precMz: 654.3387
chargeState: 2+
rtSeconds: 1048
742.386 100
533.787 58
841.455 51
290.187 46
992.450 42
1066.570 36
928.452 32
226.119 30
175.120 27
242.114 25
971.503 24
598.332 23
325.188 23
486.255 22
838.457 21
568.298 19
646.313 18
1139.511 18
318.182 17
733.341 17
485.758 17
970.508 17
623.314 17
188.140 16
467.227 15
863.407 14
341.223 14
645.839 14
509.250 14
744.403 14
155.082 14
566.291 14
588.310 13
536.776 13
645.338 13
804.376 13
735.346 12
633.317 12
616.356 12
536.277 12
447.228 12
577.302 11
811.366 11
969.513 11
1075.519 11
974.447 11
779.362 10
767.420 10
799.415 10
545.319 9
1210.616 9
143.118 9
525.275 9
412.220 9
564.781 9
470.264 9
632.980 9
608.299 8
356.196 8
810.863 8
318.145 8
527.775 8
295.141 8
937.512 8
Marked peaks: 175.120 y1, 598.332 y6, 742.386 y8, 841.455 y9, 969.513 y10, 1066.570 y11, 533.787 y11²⁺, 577.302 y12²⁺, 1210.616 y13, 155.082 b2, 242.114 b3, 467.227 b5, 566.291 b6, 525.275 y11-NH3²⁺, 568.298 y12-H2O²⁺, 645.338 p-H2O²⁺, 325.188 int PQV, 412.220 int SPQV, 645.839 p-H2O²⁺ 13C
Top hit: PGSPQVSGPSPAAR, probability 99%
Formula: C55H90N18O19; Calculated mass: 1306.6630 Da; Mass error: -0.1 ppm; Matched intensity: 42%; Protein match: Mediator of RNA polymerase II transcription subunit 14 (MED14, O60244); Neutral mass: 1306.663 Da

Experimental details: The sample originates from Homo sapiens. Recorded for this sample: run type: fraction series; strain: Jurkat; material: cell lysate; extract: ubiquitinated peptides (COFRADIC enrichment); method: Q Exactive. Fragmentation was done with HCD.